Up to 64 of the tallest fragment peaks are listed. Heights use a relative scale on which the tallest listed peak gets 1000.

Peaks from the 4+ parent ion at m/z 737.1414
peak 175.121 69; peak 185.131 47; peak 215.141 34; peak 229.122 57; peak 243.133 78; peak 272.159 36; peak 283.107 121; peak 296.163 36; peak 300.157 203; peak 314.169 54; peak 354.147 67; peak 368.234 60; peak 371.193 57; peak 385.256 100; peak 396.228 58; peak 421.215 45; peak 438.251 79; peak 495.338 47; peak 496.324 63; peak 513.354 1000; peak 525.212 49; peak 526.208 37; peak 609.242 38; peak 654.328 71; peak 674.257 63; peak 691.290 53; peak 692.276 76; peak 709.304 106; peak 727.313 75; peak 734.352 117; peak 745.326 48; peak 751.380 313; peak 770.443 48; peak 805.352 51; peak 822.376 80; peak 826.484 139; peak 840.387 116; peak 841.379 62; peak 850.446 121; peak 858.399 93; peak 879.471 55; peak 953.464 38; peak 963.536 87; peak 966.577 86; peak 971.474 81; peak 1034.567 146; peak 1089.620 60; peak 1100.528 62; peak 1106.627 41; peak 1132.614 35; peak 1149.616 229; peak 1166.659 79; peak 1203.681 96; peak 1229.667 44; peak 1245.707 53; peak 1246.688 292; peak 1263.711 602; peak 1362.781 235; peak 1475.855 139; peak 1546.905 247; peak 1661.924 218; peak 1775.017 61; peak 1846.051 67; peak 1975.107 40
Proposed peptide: EGNANGTTLLEALDAIVPPSRPTDKPLR
Match probability: 0.99
Chemical formula: C127H213N37O43
Backbone bonds with an ion: 15 of 27
Stretches of unproven order: E1-T8, P19-R21, P22-D24, P26-L27
Labelled peaks:
- y_1, 175.121
- internal AL, 185.131
- internal TL, 215.141
- internal LD, 229.122
- internal LE, 243.133
- b_3-H2O, 283.107
- internal LEA-H2O, 296.163
- internal ALD, 300.157
- internal LEA, 314.169
- b_4-H2O, 354.147
- y_3-NH3, 368.234
- internal ALDA, 371.193
- y_3, 385.256
- internal PPSR, 438.251
- y_4-H2O, 495.338
- y_4-NH3, 496.324
- y_4, 513.354
- b_6-H2O, 525.212
- internal PSRPTD, 654.328
- b_8-H2O, 727.313
- b_8, 745.326
- y_7, 826.484
- b_9-H2O, 840.387
- b_9-NH3, 841.379
- b_9, 858.399
- b_10-H2O, 953.464
- b_10, 971.474
- b_11, 1100.528
- y_10-NH3, 1149.616
- y_10, 1166.659
- y_11-H2O, 1245.707
- y_11-NH3, 1246.688
- y_11, 1263.711
- y_12, 1362.781
- y_13, 1475.855
- y_14, 1546.905
- y_15, 1661.924
- y_16, 1775.017
- y_17, 1846.051
- y_18, 1975.107

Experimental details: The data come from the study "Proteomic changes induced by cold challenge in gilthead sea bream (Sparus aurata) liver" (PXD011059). The sample was taken from Sparus aurata. Recorded for this sample: material: liver (pool of three fish); time: t2 (end of 4-week cold maintenance at 11 °C); medium: experimental feed formulation; setting: recirculating aquaculture system tanks; extract: urea/thiourea/CHAPS protein extract, filter-aided tryptic digest. The digestion used trypsin. The mass spectrometer used for acquisition was Q-Tof Ultima.